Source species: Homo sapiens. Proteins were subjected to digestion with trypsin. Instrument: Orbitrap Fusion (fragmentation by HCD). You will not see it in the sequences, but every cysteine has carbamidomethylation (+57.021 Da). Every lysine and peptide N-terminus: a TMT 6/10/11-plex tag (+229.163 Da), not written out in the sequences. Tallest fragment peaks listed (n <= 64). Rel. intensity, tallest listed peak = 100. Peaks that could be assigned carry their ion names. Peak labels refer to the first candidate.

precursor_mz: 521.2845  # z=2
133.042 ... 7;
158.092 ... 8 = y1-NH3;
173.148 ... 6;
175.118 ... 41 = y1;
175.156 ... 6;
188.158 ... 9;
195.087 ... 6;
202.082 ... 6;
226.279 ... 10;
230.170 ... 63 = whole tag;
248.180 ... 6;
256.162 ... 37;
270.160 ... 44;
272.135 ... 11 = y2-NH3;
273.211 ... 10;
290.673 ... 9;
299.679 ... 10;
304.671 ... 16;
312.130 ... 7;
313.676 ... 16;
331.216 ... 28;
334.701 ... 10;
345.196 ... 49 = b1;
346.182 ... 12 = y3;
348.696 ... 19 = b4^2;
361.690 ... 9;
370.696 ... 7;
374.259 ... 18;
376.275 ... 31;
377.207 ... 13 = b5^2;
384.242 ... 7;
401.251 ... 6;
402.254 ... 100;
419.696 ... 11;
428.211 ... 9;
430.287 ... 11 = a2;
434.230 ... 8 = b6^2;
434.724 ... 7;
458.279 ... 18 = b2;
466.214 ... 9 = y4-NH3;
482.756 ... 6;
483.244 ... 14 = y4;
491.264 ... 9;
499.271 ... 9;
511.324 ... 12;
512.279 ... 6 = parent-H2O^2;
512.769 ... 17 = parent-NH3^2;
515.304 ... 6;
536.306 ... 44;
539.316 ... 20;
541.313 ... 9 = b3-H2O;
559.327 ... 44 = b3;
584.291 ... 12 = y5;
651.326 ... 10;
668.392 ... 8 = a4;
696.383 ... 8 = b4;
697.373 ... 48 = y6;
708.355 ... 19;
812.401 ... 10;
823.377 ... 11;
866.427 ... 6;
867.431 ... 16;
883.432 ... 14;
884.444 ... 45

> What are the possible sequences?
1. DITHGNR - 0.99

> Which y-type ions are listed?
y1, y3, y4, y5 and y6.

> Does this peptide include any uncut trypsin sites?
None were missed.

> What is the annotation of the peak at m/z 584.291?
The ion at m/z 584.291 is y5, corresponding to the last 5 residues (THGNR), charge 1+.